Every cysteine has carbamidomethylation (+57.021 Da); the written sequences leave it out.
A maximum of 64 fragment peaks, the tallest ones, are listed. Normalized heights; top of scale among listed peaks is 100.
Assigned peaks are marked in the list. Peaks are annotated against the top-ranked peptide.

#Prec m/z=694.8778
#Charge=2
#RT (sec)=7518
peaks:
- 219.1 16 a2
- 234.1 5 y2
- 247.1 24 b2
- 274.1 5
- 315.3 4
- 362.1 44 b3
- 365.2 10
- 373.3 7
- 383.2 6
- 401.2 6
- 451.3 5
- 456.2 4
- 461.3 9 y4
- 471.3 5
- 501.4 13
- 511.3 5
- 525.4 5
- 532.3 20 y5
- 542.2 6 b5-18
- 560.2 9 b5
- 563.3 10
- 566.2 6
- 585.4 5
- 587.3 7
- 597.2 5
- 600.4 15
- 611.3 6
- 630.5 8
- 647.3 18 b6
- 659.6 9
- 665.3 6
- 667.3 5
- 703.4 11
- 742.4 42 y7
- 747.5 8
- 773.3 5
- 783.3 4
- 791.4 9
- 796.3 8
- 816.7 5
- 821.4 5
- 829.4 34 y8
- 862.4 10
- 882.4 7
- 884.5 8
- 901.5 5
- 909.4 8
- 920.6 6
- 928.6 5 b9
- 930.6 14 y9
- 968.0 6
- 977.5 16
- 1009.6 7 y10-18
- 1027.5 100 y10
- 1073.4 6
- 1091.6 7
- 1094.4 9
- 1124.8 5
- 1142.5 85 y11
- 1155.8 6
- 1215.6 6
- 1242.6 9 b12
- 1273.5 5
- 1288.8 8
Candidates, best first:
1. FVDPTSPLANISK (99%)
Modified residues: none; Molecular formula: C63H101N15O20; Precursor error: +4.5 ppm; Share of listed intensity explained: 58%; Cleavages seen: 9 of 12; Order taken from the database: F1-V2, P7-L8, N10-I11

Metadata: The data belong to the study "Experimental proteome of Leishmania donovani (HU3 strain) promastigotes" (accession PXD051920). Sample species: Leishmania donovani. Sample details: strain: HU3; material: promastigote cells; time: mid-logarithmic growth phase; medium: RPMI with 10% fetal bovine serum and hemin. Peptides were generated by digestion with trypsin. MS used: LTQ Orbitrap Velos. Low-resolution MS/MS; allow 0.5 m/z on fragment masses.